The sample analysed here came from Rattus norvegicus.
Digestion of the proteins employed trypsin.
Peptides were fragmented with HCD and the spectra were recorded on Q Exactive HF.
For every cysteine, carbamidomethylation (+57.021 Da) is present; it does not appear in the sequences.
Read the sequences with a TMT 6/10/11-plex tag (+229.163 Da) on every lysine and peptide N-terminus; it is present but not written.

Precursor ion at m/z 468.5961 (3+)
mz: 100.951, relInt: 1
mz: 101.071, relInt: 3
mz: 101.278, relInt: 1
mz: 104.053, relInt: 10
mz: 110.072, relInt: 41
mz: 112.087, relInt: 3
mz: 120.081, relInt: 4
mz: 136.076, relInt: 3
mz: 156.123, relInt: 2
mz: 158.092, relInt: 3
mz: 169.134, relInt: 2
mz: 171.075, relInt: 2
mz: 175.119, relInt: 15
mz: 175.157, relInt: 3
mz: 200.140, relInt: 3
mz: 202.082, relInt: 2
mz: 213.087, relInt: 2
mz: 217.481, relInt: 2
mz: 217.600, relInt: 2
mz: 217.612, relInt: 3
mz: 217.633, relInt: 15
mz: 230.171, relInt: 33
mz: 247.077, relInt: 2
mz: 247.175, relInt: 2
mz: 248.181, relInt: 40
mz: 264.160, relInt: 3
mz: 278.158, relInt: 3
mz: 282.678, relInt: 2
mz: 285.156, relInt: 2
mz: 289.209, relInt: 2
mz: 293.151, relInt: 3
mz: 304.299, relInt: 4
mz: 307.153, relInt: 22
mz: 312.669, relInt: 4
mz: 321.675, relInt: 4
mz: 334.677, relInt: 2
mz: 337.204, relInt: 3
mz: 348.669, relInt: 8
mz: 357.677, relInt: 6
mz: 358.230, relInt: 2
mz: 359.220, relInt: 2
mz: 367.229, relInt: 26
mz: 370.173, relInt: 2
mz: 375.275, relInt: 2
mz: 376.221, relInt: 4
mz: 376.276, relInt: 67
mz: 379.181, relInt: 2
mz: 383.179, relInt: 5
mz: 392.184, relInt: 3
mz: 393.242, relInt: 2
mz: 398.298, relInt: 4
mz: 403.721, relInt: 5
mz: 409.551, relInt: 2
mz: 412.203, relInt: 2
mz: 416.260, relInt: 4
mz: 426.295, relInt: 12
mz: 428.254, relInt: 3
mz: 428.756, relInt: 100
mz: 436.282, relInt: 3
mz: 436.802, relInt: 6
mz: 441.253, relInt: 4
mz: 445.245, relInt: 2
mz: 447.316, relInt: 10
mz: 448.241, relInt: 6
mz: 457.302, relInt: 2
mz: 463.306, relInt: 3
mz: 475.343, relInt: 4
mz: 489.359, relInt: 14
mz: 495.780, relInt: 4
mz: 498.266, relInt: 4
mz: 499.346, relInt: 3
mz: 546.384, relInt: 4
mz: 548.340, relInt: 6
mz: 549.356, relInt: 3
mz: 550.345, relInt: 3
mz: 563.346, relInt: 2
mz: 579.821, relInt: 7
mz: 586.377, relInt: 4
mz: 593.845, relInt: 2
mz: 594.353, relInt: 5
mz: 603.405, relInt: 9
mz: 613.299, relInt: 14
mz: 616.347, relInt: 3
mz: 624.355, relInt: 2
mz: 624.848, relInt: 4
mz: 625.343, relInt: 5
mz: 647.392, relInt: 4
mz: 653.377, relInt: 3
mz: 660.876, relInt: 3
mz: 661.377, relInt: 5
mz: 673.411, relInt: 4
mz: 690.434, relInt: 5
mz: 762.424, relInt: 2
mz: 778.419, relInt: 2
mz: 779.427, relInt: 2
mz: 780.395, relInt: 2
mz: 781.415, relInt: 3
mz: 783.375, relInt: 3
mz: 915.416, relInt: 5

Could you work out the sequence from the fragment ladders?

Given a precursor m/z of 468.5961 and a charge of 3+, the neutral mass equals 1402.766 Da.

Starting from water plus a proton (19.018), the y series reads from the C-terminus:
y1 376.276: +357.258 = K(+229.16)
y2 489.359: +113.083 = L/I
y3 603.405: +114.046 = N
y4 690.434: +87.029 = S
Final y -> MH+: 713.34 = a gap, not read here

Stepping through the b ions from the N-terminus, beginning from a proton (1.007):
b1 367.229: +366.222 = H with the terminal +229.16
b2 498.266: +131.037 = M
b3 613.299: +115.033 = D
b 915.416: +302.117 = a gap, not read here
The whole peptide (MH+ - H2O) lies 470.35 above the last b ion, matching maybe K(+229.16) + L/I; order not shown

b 613.299 plus y 690.434 differs from the neutral mass plus two protons by 101.05 = T

For the matched peptide, HMDTSNIK, the calculated mass is 1402.764 Da. Note that the steps do not separate L from I.

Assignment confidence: high, 99%
Assigned peaks:
104.053,M immonium
110.072,H immonium
230.171,tag ion
307.153,b3++
337.204,y4-NH3++
348.669,b4-H2O++
357.677,b4++
367.229,b1+
376.276,y1+
392.184,b5-H2O++
445.245,y6-NH3++
489.359,y2+
498.266,b2+
586.377,y3-NH3+
603.405,y3+
613.299,b3+
673.411,y4-NH3+
690.434,y4+
783.375,b5-H2O+
915.416,b6+